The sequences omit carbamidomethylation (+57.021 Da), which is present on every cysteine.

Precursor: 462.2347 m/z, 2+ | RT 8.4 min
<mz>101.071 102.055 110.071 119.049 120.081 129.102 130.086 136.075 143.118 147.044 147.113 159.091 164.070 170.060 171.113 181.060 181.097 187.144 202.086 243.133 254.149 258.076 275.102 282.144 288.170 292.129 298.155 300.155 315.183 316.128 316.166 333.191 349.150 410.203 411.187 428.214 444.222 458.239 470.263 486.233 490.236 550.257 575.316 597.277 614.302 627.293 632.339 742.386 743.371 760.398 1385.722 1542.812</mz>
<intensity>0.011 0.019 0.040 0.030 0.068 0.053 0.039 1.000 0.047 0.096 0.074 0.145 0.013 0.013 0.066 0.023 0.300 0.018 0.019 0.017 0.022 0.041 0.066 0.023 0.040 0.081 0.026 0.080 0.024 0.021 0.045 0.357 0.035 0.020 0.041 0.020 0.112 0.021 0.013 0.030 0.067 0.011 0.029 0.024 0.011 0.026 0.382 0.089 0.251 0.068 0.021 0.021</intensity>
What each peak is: Q immonium = 101.071, E immonium = 102.055, y1-H2O = 129.102, y1-NH3 = 130.086, Y immonium = 136.075, int. GL-CO = 143.118, y1 = 147.113, W immonium = 159.091, int. GL = 171.113, int. LE = 243.133, b2-NH3 = 275.102, int. GLE-H2O = 282.144, b2 = 292.129, int. GLE = 300.155, y2-H2O = 315.183, int. EW = 316.128, y2-NH3 = 316.166, y2 = 333.191, b3 = 349.150, int. QGLE = 428.214, b4-H2O = 444.222, int. GLEW = 486.233, y4 = 575.316, y5 = 632.339, y6-H2O = 742.386, y6-NH3 = 743.371, y6 = 760.398
Peptide call: YQGLEWK
How sure: near certain, 99%
Elemental formula: C44H62N10O12; Monoisotopic mass: 922.4549 Da; Mass error: -0.0 ppm; Backbone bonds with an ion: 5 of 6; Neutral mass: 922.455 Da

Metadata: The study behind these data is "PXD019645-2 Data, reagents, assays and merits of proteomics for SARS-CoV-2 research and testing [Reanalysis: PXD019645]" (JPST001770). Proteins were proteolysed with trypsin. Instrument of acquisition: Orbitrap Fusion Lumos.